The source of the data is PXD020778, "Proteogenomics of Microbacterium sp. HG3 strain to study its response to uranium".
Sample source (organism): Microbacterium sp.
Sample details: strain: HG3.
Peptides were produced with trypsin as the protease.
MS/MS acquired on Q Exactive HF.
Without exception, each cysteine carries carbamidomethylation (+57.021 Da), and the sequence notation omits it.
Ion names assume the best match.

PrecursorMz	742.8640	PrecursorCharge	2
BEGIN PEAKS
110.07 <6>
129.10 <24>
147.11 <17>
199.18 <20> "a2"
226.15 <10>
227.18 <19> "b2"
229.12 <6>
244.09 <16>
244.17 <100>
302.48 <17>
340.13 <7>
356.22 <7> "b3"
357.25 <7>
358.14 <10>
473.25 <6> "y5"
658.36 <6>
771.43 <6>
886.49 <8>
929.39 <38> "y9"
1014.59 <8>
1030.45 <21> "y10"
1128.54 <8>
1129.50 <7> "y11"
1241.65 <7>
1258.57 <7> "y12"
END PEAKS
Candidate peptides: {"ILEVTPDEDGSPGR": "90%"}
Modifications: none; Formula: C62H101N17O25; Theoretical neutral mass: 1483.7155 Da; Precursor error: -1.3 ppm; Bond coverage: 5 of 13; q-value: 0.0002
Looks chimeric with: ENNLKEVSVDIPK, charge 2, m/z 742.90; its peaks: 147.11 = y1, 244.09 = b2, 244.17 = y2, 357.25 = y3, 358.14 = b3, 886.49 = y8, 1014.59 = y9